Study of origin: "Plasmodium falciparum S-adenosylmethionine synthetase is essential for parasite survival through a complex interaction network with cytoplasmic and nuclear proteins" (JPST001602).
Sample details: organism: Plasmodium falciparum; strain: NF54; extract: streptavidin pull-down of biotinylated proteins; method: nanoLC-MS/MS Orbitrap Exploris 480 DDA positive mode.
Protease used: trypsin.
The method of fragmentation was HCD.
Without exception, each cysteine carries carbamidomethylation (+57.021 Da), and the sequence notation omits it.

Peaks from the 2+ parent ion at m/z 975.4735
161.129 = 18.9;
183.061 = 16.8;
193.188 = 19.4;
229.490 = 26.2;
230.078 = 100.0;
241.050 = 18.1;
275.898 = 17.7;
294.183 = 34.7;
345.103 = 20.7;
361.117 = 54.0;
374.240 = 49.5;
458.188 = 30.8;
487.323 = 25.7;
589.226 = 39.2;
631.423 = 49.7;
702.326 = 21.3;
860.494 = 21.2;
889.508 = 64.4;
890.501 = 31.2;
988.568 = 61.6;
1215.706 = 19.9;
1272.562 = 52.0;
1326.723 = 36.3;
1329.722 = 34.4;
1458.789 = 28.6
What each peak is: y3 (374.240) | y4 (487.323) | y8 (889.508) | y9 (988.568) | y11 (1215.706) | y12 (1329.722) | y13 (1458.789) | b2 (230.078) | b3 (361.117)
Ranked matches:
1) DNMMENNLVTDSVINIK (prob. 99%)
Chemical formula: C80H136N22O30S2
Theoretical neutral mass: 1948.9234 Da
Precursor error: +4.6 ppm
Explained intensity: 49%
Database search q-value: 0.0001
Neutral mass: 1948.932 Da
Order taken from the database: D1-N2, N7-L8, T10-V13, N15-K17